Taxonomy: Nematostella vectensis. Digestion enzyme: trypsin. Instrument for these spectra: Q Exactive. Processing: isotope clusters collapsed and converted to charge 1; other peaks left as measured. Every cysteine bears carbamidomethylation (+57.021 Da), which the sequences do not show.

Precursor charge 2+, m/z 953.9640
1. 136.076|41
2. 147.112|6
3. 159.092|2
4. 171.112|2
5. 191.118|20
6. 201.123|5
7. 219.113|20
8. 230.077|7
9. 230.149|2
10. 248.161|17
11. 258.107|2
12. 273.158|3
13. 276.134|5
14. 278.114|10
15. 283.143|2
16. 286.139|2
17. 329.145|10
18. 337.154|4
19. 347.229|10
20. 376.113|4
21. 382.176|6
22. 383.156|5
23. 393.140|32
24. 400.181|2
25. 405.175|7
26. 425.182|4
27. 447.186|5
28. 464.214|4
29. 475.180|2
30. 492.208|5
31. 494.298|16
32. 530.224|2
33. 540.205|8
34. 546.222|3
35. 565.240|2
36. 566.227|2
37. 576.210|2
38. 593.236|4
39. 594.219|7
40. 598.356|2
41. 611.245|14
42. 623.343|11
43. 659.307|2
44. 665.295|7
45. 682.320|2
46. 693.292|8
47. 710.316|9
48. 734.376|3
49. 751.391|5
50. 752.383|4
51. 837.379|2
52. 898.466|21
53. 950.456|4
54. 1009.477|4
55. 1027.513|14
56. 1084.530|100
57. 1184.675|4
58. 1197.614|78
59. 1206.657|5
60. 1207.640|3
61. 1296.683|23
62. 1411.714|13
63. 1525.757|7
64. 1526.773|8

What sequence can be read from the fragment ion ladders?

Precursor record: m/z 953.9640 | charge 2+ | neutral mass 1905.913 Da.

y ladder (C-terminus first), start = water + proton (19.018):
y1 147.112: +128.094 = K
y2 248.161: +101.049 = T
y3 347.229: +99.068 = V
y4 494.298: +147.069 = F
y5 623.343: +129.045 = E
y6 751.391: +128.048 = Q
y7 898.466: +147.075 = F
y8 1027.513: +129.047 = E
y9 1084.530: +57.017 = G
y10 1197.614: +113.084 = L/I
y11 1296.683: +99.069 = V
y12 1411.714: +115.031 = D
y13 1525.757: +114.043 = N
Intact peptide (MH+) less the final y ion: 381.16 = a gap, left open

b series (read from the N-terminus; start 1.007, a proton):
b2 219.113: +218.106 = tentatively A + F, order unknown
b3 382.176: +163.063 = Y
b5 611.245: +229.069 = tentatively D + N, order unknown
b6 710.316: +99.071 = V

Sequence with mass gaps: [218.106 Da]YNDVLGEFQEFVTK. Leu and Ile weigh the same, so both are written L.

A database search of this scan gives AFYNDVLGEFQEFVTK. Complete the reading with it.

The gap of 218.106 is AF, calculated 218.106.
Its calculated mass is 1905.915 Da, and the precursor gives 1905.913.

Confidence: confident, 99%
Fragment assignments: 147.112: y(1) | 248.161: y(2) | 347.229: y(3) | 494.298: y(4) | 623.343: y(5) | 751.391: y(6) | 898.466: y(7) | 1027.513: y(8) | 1084.530: y(9) | 1197.614: y(10) | 1296.683: y(11) | 1411.714: y(12) | 1525.757: y(13) | 219.113: b(2) | 382.176: b(3) | 611.245: b(5) | 710.316: b(6) | 230.149: y(2)-H2O | 734.376: y(6)-NH3 | 593.236: b(5)-H2O | 594.219: b(5)-NH3 | 693.292: b(6)-NH3 | 191.118: a(2) | 682.320: a(6) | 171.112: internal LG | 201.123: internal VT | 230.077: internal ND | 258.107: internal QE | 276.134: internal FQ | 278.114: internal YN | 329.145: internal NDV | 393.140: internal YND | 405.175: internal EFQ | 425.182: internal FYN | 492.208: internal YNDV | 540.205: internal FYND | 136.076: imm Y | 1526.773: y(13) isotope